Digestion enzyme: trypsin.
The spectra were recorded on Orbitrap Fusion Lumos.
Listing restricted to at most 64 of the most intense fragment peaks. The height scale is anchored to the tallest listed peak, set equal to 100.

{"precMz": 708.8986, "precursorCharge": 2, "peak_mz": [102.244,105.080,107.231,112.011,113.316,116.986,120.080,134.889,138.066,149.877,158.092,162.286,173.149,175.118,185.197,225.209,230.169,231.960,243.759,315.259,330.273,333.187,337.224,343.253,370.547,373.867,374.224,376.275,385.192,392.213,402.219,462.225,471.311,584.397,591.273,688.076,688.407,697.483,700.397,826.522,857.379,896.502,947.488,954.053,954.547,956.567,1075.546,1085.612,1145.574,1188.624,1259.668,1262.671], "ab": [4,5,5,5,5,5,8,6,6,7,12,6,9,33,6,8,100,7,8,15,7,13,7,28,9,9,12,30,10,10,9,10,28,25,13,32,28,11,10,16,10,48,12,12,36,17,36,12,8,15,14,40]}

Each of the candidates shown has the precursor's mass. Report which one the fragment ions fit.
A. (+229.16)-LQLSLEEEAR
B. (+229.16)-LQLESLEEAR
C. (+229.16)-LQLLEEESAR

C, peptide (+229.16)-LQLLEEESAR. How many b and y ions does each candidate match? 4 for A, 4 for B and 9 for C.

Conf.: high, 99%
Matched peaks: 158.092 = y1-NH3; 175.118 = y1; 230.169 = intact tag; 315.259 = a1; 333.187 = y3; 343.253 = b1; 462.225 = y4; 471.311 = b2; 584.397 = b3; 591.273 = y5; 697.483 = b4; 826.522 = b5